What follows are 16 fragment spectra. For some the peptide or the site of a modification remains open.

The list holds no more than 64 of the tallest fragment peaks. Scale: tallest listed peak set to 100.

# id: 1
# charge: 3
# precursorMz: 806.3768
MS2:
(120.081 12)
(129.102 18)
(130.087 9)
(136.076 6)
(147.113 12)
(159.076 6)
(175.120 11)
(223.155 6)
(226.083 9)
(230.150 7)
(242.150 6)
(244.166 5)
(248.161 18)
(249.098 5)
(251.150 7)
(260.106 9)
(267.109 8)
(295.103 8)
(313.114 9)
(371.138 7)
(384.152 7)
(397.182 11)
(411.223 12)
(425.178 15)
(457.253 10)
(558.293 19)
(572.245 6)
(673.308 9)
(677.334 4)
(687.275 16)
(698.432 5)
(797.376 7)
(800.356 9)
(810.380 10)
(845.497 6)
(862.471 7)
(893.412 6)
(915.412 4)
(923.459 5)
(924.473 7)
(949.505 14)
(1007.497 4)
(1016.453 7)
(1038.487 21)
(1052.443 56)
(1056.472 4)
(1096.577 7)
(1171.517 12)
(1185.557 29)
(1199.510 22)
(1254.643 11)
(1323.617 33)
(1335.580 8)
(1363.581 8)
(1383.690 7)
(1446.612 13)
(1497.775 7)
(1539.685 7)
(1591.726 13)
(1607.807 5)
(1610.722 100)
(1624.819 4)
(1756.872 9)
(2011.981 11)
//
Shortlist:
* AALEAMGSC[Carbamidomethyl]LNNKYSEGYPGQR via the M+1 peak, fairly confident, 90%
Intensity explained: 22%
Peak identities:
136.076,Y immonium
175.120,y1
260.106,AMG internal
457.253,y4
677.334,y6
800.356,parent-NH3+++
893.412,y8
915.412,y16++
1016.453,y18++
1056.472,y9
1610.722,b15

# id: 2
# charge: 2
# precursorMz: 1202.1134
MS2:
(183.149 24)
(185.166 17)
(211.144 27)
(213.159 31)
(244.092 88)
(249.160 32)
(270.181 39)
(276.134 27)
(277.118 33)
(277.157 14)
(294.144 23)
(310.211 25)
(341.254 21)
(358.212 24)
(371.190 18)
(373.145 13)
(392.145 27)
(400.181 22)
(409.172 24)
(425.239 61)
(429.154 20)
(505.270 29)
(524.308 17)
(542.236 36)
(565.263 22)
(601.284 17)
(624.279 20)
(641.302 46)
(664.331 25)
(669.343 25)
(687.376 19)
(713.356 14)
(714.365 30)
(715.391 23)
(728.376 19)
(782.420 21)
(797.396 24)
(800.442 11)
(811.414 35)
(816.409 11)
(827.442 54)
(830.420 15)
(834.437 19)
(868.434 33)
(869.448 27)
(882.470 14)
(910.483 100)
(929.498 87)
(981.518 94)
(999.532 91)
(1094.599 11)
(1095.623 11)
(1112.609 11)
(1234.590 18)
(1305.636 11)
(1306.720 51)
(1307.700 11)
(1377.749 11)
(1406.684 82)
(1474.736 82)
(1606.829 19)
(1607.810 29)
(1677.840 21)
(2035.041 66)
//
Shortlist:
* YIEPIVDVPC[Carbamidomethyl]GNIVGLVGVDQF, fairly confident, 90%
Mass error: -2.9 ppm | Intensity explained: 32%
Peak identities:
249.160,a2
270.181,IVG internal
276.134,y2-H2O
277.118,y2-NH3
277.157,b2
294.144,y2
310.211,PIV internal
371.190,VGVD internal
392.145,y3-NH3
400.181,GVDQ internal
409.172,y3
425.239,PIVD internal
429.154,PC[Carbamidomethyl]GN internal
524.308,PIVDV internal
542.236,PC[Carbamidomethyl]GNI internal
565.263,y5
664.331,y6
834.437,y8
929.498,b8
1474.736,y14

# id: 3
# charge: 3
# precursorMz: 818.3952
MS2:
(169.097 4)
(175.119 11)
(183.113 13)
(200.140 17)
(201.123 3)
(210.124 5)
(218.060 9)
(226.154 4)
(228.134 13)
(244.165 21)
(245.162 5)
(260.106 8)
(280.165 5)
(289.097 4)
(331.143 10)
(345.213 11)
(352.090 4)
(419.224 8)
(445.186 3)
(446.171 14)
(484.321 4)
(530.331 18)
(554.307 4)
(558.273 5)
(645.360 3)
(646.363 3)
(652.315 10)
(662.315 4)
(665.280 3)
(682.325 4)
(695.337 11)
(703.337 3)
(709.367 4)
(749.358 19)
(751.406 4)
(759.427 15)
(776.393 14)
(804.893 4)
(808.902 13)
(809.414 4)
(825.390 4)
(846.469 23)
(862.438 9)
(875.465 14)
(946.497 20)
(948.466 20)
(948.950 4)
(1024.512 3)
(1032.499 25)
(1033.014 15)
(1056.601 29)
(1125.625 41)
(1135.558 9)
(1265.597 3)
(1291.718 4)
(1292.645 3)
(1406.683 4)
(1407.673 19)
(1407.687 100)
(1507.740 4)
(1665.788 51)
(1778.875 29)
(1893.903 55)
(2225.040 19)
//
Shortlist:
* GAVC[Carbamidomethyl]GIDLGTTNSC[Carbamidomethyl]VAVMDGKTPK via the M+2 peak, confident, 99%
Intensity explained: 58%
Peak identities:
200.140,a3
210.124,b3-H2O
218.060,C[Carbamidomethyl]G internal
226.154,y2-H2O
228.134,b3
244.165,y2
260.106,VC[Carbamidomethyl] internal
331.143,AVC[Carbamidomethyl] internal
345.213,y3
445.186,b5
446.171,C[Carbamidomethyl]GID internal
530.331,y5
558.273,b6
645.360,y6
646.363,y6 M+1
695.337,y13-NH3++
776.393,y7
804.893,y15++
825.390,b9-H2O
875.465,y8
946.497,y9
1032.499,y20++
1292.645,y12
1406.683,y13
1407.687,y13 M+1
1507.740,y14
1665.788,y16
1778.875,y17
1893.903,y18

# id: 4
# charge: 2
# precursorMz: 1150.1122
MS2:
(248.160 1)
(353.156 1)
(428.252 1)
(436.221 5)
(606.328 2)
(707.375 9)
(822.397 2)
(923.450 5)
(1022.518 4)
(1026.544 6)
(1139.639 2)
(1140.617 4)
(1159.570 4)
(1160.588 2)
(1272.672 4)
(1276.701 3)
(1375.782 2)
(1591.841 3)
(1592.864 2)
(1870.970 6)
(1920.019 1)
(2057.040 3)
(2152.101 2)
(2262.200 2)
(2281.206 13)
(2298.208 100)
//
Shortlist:
* IKADKENNILHVTDTGIGMTK via the M+1 peak, confident, 99%
Intensity explained: 89%
Peak identities:
248.160,y2
428.252,b4
436.221,y4
606.328,y6
707.375,y7
822.397,y8
923.450,y9
1022.518,y10
1026.544,b9
1139.639,b10
1140.617,parent-H2O++
1159.570,y11
1272.672,y12
1276.701,b11
1375.782,b12
1591.841,b14
1870.970,y17
1920.019,b18
2057.040,y19
2152.101,b20
2298.208,parent

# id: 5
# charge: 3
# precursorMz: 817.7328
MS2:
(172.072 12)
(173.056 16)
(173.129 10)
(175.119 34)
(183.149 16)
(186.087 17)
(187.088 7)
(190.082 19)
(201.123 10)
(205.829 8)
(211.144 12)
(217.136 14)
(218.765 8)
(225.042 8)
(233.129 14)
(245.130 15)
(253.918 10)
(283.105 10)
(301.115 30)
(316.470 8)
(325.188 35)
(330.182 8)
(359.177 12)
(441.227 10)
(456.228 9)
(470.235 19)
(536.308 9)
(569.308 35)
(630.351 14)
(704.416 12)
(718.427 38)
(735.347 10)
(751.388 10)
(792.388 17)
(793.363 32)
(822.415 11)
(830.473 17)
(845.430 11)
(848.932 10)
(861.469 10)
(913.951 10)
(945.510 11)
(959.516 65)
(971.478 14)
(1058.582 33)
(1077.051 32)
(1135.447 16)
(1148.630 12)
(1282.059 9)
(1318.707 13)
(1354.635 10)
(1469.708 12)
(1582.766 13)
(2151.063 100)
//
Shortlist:
* DGQPLNMILDDGGDLTNLVH[Carbamidomethyl]EK, doubtful, 35%
* DGQPLNMILDDGGDLTNLVHE[Carbamidomethyl]K, doubtful, 5%
The fragments leave the site open.
Peak identities under the best match:
173.056,b2
283.105,b3-H2O
301.115,b3
325.188,PLN internal
359.177,LNM internal
456.228,PLNM internal
470.235,y3
569.308,y4
735.347,y13++
913.951,y16++
1582.766,y14
2151.063,y19

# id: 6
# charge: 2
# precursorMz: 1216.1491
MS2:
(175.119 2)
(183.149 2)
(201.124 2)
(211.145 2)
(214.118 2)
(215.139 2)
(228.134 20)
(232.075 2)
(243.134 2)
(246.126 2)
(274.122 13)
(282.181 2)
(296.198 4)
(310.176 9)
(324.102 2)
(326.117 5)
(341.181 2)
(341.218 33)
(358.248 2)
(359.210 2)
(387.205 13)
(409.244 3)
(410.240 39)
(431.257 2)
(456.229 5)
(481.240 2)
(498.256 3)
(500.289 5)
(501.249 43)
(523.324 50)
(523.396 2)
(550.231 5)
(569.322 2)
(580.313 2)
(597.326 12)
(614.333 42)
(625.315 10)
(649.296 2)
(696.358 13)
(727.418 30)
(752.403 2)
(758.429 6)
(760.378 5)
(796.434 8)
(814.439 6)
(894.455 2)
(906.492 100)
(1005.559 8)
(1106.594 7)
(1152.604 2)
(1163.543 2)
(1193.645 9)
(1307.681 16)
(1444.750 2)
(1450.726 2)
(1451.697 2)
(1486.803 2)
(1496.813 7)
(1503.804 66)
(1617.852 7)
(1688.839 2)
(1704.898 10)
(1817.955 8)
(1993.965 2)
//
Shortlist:
* [Carbamyl]-AIIC[Carbamidomethyl]IISNPVNSTVPIASEVYK, fairly confident, 90%
Mass error: +0.3 ppm | Intensity explained: 75%
Peak identities:
183.149,PI-CO internal
201.124,IS internal
211.145,PI internal
214.118,VN internal
228.134,b2
246.126,IC[Carbamidomethyl]-CO internal
274.122,IC[Carbamidomethyl] internal
282.181,PIA internal
310.176,y2
341.218,b3
387.205,IIC[Carbamidomethyl] internal
409.244,y3
498.256,PIASE internal
500.289,IIC[Carbamidomethyl]I internal
501.249,b4
597.326,y11++
614.333,b5
625.315,y5
696.358,y6
727.418,b6
752.403,y14++
796.434,b7-H2O
814.439,b7
906.492,y8
1005.559,y9
1106.594,y10
1193.645,y11
1307.681,y12
1503.804,y14
1617.852,y15
1704.898,y16
1817.955,y17

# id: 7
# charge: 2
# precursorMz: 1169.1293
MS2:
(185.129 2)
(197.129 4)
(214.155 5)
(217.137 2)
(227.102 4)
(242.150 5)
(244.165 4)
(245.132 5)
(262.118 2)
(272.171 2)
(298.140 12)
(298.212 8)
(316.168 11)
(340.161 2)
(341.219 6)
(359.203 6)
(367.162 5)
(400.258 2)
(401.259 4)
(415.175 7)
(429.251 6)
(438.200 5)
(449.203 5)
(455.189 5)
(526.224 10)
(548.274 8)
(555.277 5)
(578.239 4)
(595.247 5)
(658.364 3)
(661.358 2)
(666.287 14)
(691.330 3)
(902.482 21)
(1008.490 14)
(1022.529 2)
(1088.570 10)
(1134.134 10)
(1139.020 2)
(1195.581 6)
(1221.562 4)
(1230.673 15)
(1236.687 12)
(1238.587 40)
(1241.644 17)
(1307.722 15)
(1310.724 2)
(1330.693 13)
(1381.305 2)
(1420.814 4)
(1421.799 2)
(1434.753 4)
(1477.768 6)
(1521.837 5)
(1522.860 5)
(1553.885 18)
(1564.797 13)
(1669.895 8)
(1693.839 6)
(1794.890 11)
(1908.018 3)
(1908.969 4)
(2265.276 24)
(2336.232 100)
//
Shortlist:
* MIAILTESFGGKWPFWLSPR via the M+1 peak, fairly confident, 90%
Intensity explained: 23%
Peak identities:
217.137,a2
245.132,b2
262.118,FGG internal
272.171,y2
298.212,IAI internal
316.168,b3
359.203,y3
401.259,a4
429.251,b4
658.364,y5
902.482,y7
1088.570,y8
1330.693,y11
1434.753,b13
1477.768,y12
1564.797,y13
1693.839,y14
1794.890,y15

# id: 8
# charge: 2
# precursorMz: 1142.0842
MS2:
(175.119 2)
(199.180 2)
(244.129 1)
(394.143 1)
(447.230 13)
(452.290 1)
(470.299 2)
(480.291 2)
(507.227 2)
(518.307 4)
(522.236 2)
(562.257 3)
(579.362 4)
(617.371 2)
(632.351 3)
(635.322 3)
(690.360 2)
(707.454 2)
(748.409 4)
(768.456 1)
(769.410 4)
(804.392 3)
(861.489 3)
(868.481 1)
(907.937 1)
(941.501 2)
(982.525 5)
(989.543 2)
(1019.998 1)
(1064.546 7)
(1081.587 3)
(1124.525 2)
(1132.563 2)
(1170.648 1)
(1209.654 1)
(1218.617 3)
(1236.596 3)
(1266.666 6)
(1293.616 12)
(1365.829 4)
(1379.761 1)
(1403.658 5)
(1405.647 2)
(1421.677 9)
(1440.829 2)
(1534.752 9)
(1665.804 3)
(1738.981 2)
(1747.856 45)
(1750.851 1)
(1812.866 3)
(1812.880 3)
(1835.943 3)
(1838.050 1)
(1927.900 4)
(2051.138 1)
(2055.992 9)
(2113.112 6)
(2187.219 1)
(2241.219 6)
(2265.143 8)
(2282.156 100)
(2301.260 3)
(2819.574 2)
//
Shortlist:
* IIKDFMIQGGDFINKDGTGGR via the M+1 peak, confident, 99%
Intensity explained: 61%
Peak identities:
175.119,y1
199.180,a2
394.143,DFM internal
447.230,y5
452.290,b4-H2O
470.299,b4
507.227,DFMI internal
522.236,KDFM internal
562.257,y6
617.371,b5
690.360,y7
748.409,b6
804.392,y8
861.489,b7
989.543,b8
1064.546,y10
1218.617,b11
1236.596,y12
1293.616,y13
1403.658,y14-H2O
1421.677,y14
1534.752,y15
1665.804,y16
1812.866,y17
1835.943,b16
1927.900,y18
2055.992,y19
2282.156,parent

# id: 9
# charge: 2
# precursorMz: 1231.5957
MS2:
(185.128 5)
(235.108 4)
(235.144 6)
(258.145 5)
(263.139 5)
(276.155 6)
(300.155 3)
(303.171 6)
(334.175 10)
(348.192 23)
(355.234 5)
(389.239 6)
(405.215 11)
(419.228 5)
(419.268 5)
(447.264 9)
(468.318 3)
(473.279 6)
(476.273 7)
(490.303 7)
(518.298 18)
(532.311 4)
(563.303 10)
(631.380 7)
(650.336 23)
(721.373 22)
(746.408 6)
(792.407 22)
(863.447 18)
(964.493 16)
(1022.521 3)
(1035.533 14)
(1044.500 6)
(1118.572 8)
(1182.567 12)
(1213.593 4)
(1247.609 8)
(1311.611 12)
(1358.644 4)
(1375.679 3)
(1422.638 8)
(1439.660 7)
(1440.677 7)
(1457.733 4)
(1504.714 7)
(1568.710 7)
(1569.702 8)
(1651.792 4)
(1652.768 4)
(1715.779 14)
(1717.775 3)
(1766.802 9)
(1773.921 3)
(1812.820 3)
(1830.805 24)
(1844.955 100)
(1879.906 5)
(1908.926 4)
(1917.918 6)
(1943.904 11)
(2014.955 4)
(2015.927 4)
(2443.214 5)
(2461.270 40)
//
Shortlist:
* LAYVALDFEQEM[Oxidation]ATAAASSSLEK via the M+1 peak, confident, 99%
Intensity explained: 63%
Peak identities:
185.128,b2
235.108,AY internal
235.144,YV-CO internal
258.145,y2-H2O
263.139,YV internal
276.155,y2
300.155,ALD internal
334.175,AYV internal
348.192,b3
389.239,y3
405.215,AYVA internal
419.268,a4
447.264,b4
476.273,y4
490.303,a5
518.298,b5
563.303,y5
631.380,b6
650.336,y6
721.373,y7
746.408,b7
792.407,y8
863.447,y9
964.493,y10
1022.521,b9
1035.533,y11
1118.572,y12-CH4SO
1182.567,y12
1247.609,y13-CH4SO
1311.611,y13
1422.638,y14-NH3
1439.660,y14
1504.714,y15-CH4SO
1568.710,y15
1569.702,y15 M+1
1715.779,y16
1766.802,y17-CH4SO
1830.805,y17
1943.904,y18

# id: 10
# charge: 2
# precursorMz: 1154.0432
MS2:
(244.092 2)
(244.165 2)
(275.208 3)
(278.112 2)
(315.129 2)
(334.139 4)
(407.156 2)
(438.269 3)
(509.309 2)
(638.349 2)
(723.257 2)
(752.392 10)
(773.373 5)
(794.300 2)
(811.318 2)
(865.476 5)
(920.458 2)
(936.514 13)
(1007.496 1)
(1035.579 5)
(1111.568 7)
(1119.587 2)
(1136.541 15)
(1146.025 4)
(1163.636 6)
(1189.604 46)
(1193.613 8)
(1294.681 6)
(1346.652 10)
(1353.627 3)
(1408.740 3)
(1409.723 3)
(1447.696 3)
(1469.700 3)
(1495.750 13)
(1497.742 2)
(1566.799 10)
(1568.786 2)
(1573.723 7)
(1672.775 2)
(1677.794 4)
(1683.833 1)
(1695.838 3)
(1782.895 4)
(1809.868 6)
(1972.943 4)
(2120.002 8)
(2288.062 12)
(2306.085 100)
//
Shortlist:
* GEFYNEASNMQVAINEAYKK via the M+1 peak, confident, 99%
Intensity explained: 59%
Peak identities:
275.208,y2
315.129,NEA internal
334.139,b3
407.156,YNE internal
438.269,y3
509.309,y4
638.349,y5
723.257,b6-NH3
752.392,y6
794.300,b7-NH3
811.318,b7
865.476,y7
936.514,y8
1035.579,y9
1163.636,y10
1294.681,y11
1408.740,y12
1495.750,y13
1566.799,y14
1695.838,y15
1809.868,y16
1972.943,y17
2120.002,y18
2306.085,parent

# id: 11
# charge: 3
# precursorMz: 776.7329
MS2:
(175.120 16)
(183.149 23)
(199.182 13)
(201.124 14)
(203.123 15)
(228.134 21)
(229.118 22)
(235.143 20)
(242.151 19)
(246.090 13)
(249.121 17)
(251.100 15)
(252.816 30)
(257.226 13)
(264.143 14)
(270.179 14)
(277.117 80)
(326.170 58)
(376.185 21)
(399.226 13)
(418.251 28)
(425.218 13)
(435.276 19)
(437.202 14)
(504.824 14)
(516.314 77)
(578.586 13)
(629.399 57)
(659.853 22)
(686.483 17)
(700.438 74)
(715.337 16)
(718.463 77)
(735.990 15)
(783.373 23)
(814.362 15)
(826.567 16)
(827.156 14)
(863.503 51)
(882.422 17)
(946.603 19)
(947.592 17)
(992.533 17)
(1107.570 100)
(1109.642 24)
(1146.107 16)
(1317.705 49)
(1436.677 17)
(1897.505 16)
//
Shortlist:
* FEVLYMVEPIDEYAIQQLK, confident, 99%
Mass error: +0.4 ppm | Intensity explained: 52%
Peak identities:
201.124,EV-CO internal
229.118,EV internal
242.151,IQ internal
249.121,a2
277.117,b2
326.170,VEP internal
376.185,b3
516.314,y4
629.399,y5
700.438,y6
783.373,b6
863.503,y7
992.533,y8
1107.570,y9
1317.705,y11

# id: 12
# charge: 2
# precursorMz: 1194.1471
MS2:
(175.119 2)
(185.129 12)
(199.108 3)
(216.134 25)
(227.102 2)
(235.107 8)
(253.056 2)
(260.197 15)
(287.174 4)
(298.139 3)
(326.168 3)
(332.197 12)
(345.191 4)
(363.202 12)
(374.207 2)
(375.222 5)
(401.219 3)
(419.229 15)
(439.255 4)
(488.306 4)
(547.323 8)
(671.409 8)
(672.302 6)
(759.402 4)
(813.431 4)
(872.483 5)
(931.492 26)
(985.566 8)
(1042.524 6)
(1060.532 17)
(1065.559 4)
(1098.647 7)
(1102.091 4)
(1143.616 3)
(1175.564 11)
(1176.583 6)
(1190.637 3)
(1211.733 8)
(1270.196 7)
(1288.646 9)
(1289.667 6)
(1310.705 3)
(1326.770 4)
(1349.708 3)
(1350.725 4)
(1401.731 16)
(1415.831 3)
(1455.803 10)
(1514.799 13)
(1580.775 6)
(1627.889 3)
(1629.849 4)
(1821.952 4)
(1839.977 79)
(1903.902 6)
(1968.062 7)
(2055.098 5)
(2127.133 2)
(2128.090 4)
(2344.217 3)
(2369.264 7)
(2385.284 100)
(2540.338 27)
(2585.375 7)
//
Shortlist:
* ALFSKPDLLLLDEPTNMLDLK via the M+1 peak, confident, 99%
Intensity explained: 62%
Peak identities:
185.129,b2
199.108,PT internal
216.134,SK internal
227.102,EP internal
235.107,FS internal
260.197,y2
326.168,PDL internal
332.197,b3
345.191,FSK-H2O internal
363.202,FSK internal
375.222,y3
401.219,b4-H2O
419.229,b4
439.255,PDLL internal
488.306,y4
547.323,b5
672.302,PTNMLD internal
759.402,b7
872.483,b8
931.492,y8
985.566,b9
1042.524,y9-H2O
1060.532,y9
1098.647,b10
1175.564,y10
1211.733,b11
1288.646,y11
1326.770,b12
1401.731,y12
1455.803,b13
1514.799,y13
1627.889,y14
1821.952,y16-H2O
1839.977,y16
1968.062,y17
2055.098,y18
2127.133,b19

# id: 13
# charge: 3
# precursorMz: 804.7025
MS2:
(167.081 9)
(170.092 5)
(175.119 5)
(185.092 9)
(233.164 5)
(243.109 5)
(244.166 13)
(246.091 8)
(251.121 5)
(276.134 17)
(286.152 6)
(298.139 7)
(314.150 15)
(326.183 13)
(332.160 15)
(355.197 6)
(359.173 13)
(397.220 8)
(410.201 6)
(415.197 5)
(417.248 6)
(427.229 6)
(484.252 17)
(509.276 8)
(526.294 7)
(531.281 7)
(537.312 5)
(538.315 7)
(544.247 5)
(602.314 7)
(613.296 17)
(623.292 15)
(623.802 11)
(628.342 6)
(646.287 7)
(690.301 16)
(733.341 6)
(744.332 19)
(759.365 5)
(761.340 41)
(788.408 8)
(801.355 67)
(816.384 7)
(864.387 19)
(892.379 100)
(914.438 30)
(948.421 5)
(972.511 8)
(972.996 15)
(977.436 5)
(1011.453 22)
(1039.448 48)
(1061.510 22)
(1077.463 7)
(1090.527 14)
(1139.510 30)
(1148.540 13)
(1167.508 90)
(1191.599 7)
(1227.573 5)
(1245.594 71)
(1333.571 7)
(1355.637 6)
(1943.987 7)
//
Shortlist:
* FRC[Carbamidomethyl]PEAMFQPSFLGMESAGIH, confident, 99%
Mass error: -0.2 ppm | Intensity explained: 74%
Peak identities:
167.081,PS-H2O internal
185.092,PS internal
276.134,FQ internal
298.139,PEA internal
314.150,PSF-H2O internal
326.183,y3
332.160,PSF internal
397.220,y4
484.252,y5
613.296,y6
690.301,b5
733.341,a6
744.332,y7
761.340,b6
801.355,y8
864.387,a7
892.379,b7
914.438,y9
1011.453,a8
1039.448,b8
1061.510,y10
1139.510,a9
1148.540,y11
1167.508,b9
1227.573,y12-H2O
1245.594,y12
1333.571,b11-H2O
1355.637,y13-H2O

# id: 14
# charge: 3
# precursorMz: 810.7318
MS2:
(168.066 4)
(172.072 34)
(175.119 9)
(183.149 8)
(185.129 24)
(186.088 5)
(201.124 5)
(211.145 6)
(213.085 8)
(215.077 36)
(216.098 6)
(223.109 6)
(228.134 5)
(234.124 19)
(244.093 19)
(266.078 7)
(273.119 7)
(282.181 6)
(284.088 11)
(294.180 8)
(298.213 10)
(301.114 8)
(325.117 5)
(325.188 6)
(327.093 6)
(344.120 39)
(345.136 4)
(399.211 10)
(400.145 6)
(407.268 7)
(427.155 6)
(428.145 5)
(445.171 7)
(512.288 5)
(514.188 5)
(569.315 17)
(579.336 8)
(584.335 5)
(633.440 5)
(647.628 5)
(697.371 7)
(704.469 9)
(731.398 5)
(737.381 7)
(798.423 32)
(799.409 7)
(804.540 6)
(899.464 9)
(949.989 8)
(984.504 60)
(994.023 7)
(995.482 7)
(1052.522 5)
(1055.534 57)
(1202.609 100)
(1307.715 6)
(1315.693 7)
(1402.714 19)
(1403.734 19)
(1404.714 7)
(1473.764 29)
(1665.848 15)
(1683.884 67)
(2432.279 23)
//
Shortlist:
* [Carbamyl]-GNETSTNPIASIFAWTQGLSHR, fairly confident, 85%
Mass error: +0.5 ppm | Intensity explained: 69%
Peak identities:
175.119,y1
183.149,PI-CO internal
185.129,IA internal
186.088,QG internal
201.124,SI internal
211.145,PI internal
215.077,b2
216.098,TN internal
244.093,NE internal
282.181,PIA internal
325.188,NPI internal
327.093,b3-NH3
344.120,b3
399.211,y3
427.155,b4-H2O
428.145,b4-NH3
445.171,b4
512.288,y4
514.188,b5-H2O
569.315,y5
697.371,y6
737.381,y13++
798.423,y7
899.464,y16++
949.989,y17++
984.504,y8
1055.534,y9
1202.609,y10
1315.693,y11
1402.714,y12
1473.764,y13
1683.884,y15

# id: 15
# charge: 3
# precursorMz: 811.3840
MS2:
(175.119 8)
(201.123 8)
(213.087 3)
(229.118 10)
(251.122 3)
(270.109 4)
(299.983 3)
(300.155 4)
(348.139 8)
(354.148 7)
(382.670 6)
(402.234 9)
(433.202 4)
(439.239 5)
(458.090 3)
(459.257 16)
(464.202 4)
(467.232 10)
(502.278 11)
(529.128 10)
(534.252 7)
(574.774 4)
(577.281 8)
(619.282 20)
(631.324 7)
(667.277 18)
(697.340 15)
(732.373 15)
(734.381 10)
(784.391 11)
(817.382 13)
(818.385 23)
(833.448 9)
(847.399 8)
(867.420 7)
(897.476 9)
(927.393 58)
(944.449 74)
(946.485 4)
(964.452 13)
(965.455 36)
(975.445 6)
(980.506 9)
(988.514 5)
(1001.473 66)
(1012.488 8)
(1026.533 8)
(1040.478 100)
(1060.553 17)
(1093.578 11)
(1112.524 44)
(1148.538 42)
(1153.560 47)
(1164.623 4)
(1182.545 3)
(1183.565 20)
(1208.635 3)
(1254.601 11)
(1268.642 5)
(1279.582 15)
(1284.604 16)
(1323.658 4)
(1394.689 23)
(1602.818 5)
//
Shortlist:
* [Carbamyl]-NLHGDSPYLIMFGPDIC[Carbamidomethyl]GPGTK, tentative, 55%
Peak identities:
201.123,DI-CO internal
213.087,PD internal
229.118,DI internal
270.109,GPD internal
382.670,b7++
402.234,y4
459.257,y5
464.202,b8++
574.774,y11++
577.281,b10++
619.282,y6
667.277,b6
732.373,y7
847.399,y8
927.393,b8
944.449,y9
1001.473,y10
1012.488,a9
1040.478,b9
1148.538,y11
1153.560,b10
1279.582,y12
1284.604,b11

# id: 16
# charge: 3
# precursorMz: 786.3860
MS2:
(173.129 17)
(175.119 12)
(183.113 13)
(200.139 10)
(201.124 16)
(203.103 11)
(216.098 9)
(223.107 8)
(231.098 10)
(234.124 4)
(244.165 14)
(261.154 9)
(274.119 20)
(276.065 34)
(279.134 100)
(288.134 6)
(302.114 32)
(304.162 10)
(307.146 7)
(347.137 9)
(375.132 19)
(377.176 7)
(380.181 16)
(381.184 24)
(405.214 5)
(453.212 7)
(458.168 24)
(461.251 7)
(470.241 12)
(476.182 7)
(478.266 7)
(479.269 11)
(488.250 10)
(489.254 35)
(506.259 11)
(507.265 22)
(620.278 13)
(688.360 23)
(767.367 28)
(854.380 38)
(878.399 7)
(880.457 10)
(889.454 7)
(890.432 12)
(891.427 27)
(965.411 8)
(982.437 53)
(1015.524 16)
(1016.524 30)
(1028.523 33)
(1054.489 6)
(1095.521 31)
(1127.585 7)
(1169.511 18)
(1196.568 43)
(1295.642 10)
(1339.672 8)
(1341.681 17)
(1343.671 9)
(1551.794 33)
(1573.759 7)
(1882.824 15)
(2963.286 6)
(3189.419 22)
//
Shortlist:
* Q[Deamidated]M[Oxidation]LLKRC[Carbamidomethyl]DVTIQSFGWSDR, leaning, 80%
* QM[Oxidation]LLKRC[Carbamidomethyl]DVTIQSFGWSDR via the M+1 peak, doubtful, 10%
A deamidated peptide is hard to tell from a heavier isotope of the unmodified one.
Peak identities under the best match:
175.119,y1
375.132,C[Carbamidomethyl]DV internal
377.176,y3
476.182,C[Carbamidomethyl]DVT internal
620.278,y5
688.360,b11++
854.380,y7
965.411,y8-NH3
982.437,y8
1095.521,y9
1196.568,y10
1295.642,y11
1573.759,b13-NH3

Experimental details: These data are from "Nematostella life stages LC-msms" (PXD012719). Derived from Nematostella vectensis. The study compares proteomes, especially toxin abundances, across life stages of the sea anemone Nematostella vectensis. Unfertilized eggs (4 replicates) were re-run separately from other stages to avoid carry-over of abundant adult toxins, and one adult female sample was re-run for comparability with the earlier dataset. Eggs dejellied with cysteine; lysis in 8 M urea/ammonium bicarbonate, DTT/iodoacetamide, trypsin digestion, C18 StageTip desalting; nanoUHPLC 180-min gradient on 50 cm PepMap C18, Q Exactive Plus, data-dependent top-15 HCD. Protease used: trypsin. Peaks come from MaxQuant's processed lists, in which most multiply charged fragments are given as 1+.